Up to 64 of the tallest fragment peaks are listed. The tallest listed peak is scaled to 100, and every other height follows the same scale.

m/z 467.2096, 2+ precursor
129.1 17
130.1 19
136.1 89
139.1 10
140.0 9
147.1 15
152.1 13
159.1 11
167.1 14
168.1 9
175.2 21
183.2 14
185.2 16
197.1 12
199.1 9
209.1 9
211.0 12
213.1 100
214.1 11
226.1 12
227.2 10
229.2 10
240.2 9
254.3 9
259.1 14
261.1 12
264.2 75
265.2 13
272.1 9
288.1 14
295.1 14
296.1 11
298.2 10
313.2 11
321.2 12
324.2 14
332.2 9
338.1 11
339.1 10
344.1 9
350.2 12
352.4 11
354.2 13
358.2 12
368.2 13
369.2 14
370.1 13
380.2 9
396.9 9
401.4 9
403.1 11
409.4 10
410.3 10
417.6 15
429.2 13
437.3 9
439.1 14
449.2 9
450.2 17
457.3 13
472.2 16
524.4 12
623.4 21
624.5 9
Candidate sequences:
* S[+79.9663]PPPYVPP (0.99)
Theoretical neutral mass: 932.4045 Da; Precursor mass error: +0.2 ppm; Share of listed intensity explained: 31%; Protein match: Dystroglycan 1 (Dag1, Q62165); Precursor neutral mass: 932.405 Da
Peak annotations:
  213.1 y2
  136.1 imm. Y
  264.2 b3-H3PO4
  623.4 b6-H3PO4
  167.1 b2-H3PO4
  344.1 b3-H2O
  624.5 b6-H3PO4 13C

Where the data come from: Source species: Mus musculus. Measurements were performed with Orbitrap Fusion Lumos as the instrument. The fragment scans are low resolution (about ±0.5 m/z).